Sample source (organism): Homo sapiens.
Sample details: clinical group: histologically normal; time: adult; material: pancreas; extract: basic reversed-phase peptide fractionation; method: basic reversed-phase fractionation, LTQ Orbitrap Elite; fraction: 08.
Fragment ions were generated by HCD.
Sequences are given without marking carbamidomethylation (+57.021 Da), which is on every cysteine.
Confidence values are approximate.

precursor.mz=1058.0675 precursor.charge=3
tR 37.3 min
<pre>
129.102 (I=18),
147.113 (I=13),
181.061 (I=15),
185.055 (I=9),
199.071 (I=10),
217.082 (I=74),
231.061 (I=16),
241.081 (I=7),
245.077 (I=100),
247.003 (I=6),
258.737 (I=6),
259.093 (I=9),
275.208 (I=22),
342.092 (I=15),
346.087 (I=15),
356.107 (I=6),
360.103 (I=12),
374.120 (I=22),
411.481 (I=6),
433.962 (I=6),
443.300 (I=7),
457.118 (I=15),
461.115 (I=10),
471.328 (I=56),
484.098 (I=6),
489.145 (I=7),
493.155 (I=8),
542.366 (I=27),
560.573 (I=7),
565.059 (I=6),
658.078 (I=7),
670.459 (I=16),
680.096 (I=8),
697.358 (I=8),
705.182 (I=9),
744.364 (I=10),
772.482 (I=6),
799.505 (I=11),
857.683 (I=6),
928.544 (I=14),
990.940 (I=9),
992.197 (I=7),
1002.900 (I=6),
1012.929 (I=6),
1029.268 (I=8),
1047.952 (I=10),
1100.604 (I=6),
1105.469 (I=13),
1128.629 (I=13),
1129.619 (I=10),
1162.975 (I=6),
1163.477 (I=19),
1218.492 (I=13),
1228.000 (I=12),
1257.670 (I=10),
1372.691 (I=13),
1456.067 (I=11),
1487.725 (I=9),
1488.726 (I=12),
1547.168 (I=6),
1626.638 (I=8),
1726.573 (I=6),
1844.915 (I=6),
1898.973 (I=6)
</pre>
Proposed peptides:
1. DEEDDDEDDDDDDFDDEEAEEKAPVKK, firm, 99%
Explained intensity: 69% | Cleavages seen: 17 of 26 | Species: Homo sapiens | Residues whose order the peaks leave open: D1-E2, D5-E7, D10-F14, E18-A19, P24-V25
Ions assigned: {"245.077": "b2", "217.082": "a2", "471.328": "y4", "542.366": "y5", "374.120": "b3", "275.208": "y2", "129.102": "y1-H2O", "670.459": "y6", "231.061": "internal DD", "346.087": "internal DDD", "342.092": "internal EDD-H2O", "928.544": "y8", "1372.691": "y12", "1105.469": "y19++", "1218.492": "y21-H2O++", "147.113": "y1", "1128.629": "y10", "1488.726": "y13 13C", "360.103": "internal EDD", "799.505": "y7", "461.115": "internal DDDD", "1047.952": "y18++", "744.364": "y13++", "1257.670": "y11", "1487.725": "y13", "259.093": "internal EE", "493.155": "internal DDDF", "489.145": "b4", "241.081": "internal EE-H2O", "1162.975": "y20++", "356.107": "b3-H2O"}